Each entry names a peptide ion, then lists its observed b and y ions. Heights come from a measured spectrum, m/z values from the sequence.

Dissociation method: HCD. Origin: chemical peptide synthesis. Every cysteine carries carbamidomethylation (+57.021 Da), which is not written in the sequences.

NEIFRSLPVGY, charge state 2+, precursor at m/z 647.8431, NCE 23
182.081 17 y1
239.103 52 y2
244.093 35 b2
338.171 1 y3
357.177 21 b3
430.735 9 b7 2+
435.224 100 y4
479.261 38 b8 2+
504.245 2 b4
526.300 3 y9 2+
528.795 20 b9 2+
548.308 7 y5
557.306 22 b10 2+
635.340 2 y6
660.346 5 b5
747.378 4 b6
791.441 7 y7
860.462 91 b7
938.509 30 y8
1051.594 26 y9
1056.584 37 b9
1113.605 11 b10

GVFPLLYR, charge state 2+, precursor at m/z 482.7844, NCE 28
157.097 11 b2
175.119 2 y1
304.166 8 b3
331.205 80 y5 2+
338.182 4 y2
404.739 55 y6 2+
451.266 11 y3
564.350 16 y4
661.403 100 y5
808.472 23 y6

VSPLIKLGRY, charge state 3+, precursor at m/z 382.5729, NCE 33
182.081 9 y1
187.108 18 b2
318.695 11 y5 2+
375.237 7 y6 2+
395.204 33 y3
431.779 13 y7 2+
480.305 26 y8 2+
508.288 60 y4
523.821 14 y9 2+
636.383 100 y5
749.467 84 y6
862.551 34 y7

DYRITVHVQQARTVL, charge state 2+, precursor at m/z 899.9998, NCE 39
279.098 13 b2
435.199 22 b3
443.233 22 b7 2+
526.304 7 y9 2+
556.796 17 b9 2+
559.356 6 y5
620.825 13 b10 2+
748.399 15 b6
815.473 24 y7
842.486 100 y14 2+
885.458 20 b7
914.542 26 y8
984.526 12 b8
1051.601 49 y9
1112.585 7 b9
1150.669 19 y10
1251.717 38 y11
1364.801 22 y12

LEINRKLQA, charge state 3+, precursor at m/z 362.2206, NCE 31
218.114 24 y2
243.134 36 b2
331.198 10 y3
365.222 8 y6 2+
377.732 38 b6 2+
421.764 62 y7 2+
486.285 36 y8 2+
615.394 14 y5
729.437 100 y6
754.457 38 b6

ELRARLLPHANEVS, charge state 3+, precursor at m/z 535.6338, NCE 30
106.050 11 y1
205.118 6 y2
426.774 2 b7 2+
543.830 21 b9 2+
579.349 15 b10 2+
636.370 19 b11 2+
700.891 100 b12 2+
750.426 13 b13 2+

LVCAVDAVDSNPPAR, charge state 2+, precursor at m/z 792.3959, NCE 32
175.119 6 y1
213.160 20 b2
246.156 1 y2
343.209 8 y3
373.190 35 b3
440.262 60 y4
444.228 30 b4
543.296 5 b5
554.305 8 y5
641.337 41 y6
658.323 3 b6
729.360 5 b7
756.363 50 y7
828.428 1 b8
855.432 39 y8
926.469 45 y9
1041.496 100 y10
1140.564 45 y11
1211.601 30 y12
1371.632 20 y13

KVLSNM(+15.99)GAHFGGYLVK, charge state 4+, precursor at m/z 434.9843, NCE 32
147.113 100 y1
180.136 6 y3 2+
228.171 21 b2
246.181 63 y2
261.668 3 y4 2+
341.255 22 b3
345.186 6 b6 2+
359.265 35 y3
392.224 10 y7 2+
428.287 15 b4
460.753 38 y8 2+
477.745 3 b9 2+
496.272 9 y9 2+
522.329 9 y4
524.782 43 y10 2+
542.330 26 b5
551.279 1 b10 2+
579.350 19 y5
579.790 1 b11 2+
598.300 10 y11 2+
636.372 59 y6
698.838 1 y13 2+
746.387 3 b7
783.440 35 y7
920.499 15 y8
1048.557 1 y10

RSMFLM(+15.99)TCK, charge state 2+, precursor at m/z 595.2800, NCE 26
147.113 69 y1
307.143 61 y2
391.688 13 b6 2+
408.191 43 y3
442.212 9 b7 2+
522.249 35 b4
635.333 100 b5
782.369 83 b6
883.416 56 b7
1033.452 13 y8
1043.447 57 b8

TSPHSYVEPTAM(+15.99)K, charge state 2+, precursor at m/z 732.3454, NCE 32
147.113 13 y1
189.087 5 b2
294.148 28 y2
365.185 14 y3
423.199 19 b4
466.233 2 y4
499.733 3 b9 2+
510.231 13 b5
550.256 2 b10 2+
563.286 57 y5
585.775 5 b11 2+
589.779 52 y10 2+
638.306 100 y11 2+
659.293 2 b12 2+
673.294 11 b6
681.822 5 y12 2+
692.328 17 y6
772.362 16 b7
791.397 16 y7
901.405 30 b8
954.460 24 y8
1041.492 65 y9
1099.505 2 b10
1170.543 8 b11
1178.551 18 y10
1275.604 6 y11

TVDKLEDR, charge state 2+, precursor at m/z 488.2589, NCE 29
175.119 30 y1
201.123 32 b2
290.146 14 y2
316.150 4 b3
330.687 13 y5 2+
388.201 41 y6 2+
419.188 15 y3
437.735 18 y7 2+
532.273 26 y4
557.329 3 b5
660.367 21 y5
686.372 4 b6
775.394 100 y6
801.399 4 b7

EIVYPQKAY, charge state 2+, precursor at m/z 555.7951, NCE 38
182.081 32 y1
243.134 100 b2
253.118 5 y2
303.666 23 y5 2+
342.202 16 b3
381.213 82 y3
385.198 3 y6 2+
509.272 11 y4
606.325 95 y5
769.388 20 y6
868.456 3 y7
929.509 2 b8